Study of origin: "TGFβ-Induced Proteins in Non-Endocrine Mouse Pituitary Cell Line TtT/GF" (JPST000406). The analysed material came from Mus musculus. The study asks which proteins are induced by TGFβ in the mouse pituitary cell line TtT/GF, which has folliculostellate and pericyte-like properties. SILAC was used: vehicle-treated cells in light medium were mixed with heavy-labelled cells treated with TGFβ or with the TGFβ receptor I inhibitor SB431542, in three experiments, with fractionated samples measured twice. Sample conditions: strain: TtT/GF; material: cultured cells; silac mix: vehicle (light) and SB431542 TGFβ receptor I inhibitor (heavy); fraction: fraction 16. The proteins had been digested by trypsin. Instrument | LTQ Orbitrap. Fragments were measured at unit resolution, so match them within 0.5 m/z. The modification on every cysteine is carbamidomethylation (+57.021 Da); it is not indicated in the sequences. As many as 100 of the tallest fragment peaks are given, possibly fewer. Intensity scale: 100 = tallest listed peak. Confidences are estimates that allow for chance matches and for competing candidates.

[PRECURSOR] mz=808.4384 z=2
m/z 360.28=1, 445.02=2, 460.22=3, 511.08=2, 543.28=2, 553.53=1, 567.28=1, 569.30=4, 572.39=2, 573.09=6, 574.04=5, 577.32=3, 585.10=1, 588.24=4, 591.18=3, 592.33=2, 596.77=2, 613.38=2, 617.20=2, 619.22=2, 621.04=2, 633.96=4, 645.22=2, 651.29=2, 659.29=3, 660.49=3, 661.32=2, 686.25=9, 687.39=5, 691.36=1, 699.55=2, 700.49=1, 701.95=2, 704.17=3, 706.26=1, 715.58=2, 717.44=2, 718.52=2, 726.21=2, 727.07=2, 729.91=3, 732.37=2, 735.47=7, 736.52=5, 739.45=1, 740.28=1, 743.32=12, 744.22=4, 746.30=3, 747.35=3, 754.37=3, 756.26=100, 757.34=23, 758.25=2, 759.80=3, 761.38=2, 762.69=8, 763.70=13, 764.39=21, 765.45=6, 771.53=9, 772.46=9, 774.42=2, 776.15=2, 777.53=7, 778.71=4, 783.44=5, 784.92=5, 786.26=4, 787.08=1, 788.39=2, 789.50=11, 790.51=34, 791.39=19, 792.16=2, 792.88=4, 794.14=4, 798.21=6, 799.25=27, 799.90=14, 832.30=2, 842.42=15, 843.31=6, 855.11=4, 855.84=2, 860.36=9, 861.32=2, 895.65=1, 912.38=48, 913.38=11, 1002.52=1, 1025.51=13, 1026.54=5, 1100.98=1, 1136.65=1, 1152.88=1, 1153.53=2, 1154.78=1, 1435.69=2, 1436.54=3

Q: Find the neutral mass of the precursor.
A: The m/z less the proton mass (1.00728), all multiplied by 2, is 1614.862 Da.

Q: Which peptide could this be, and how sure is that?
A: EGYLQIGVPAQAAHR[Label:13C(6)] [99%]

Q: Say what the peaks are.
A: 460.22 = y4, 573.09 = b5-H2O, 577.32 = y11²⁺, 588.24 = y5, 591.18 = b5, 633.96 = y12²⁺, 659.29 = y6, 686.25 = b6-H2O, 704.17 = b6, 743.32 = b7-H2O, 756.26 = y7, 757.34 = y7 isotope, 799.25 = prec-H2O²⁺, 842.42 = b8-H2O, 860.36 = b8, 861.32 = b8 isotope, 912.38 = y9, 913.38 = y9 isotope, 1025.51 = y10, 1026.54 = y10 isotope, 1153.53 = y11, 1435.69 = b14

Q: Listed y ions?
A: y4, y5, y6, y7, y9, y10, y11 and y12.

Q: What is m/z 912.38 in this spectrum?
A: Ion: y9. m/z: 912.38. Corresponds to the last 9 residues (GVPAQAAHR), charge 1+.

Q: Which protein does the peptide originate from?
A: Liver carboxylesterase 1 (Ces1, Q8VCC2), residues 522 to 536.

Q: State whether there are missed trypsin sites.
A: Missed sites: 0.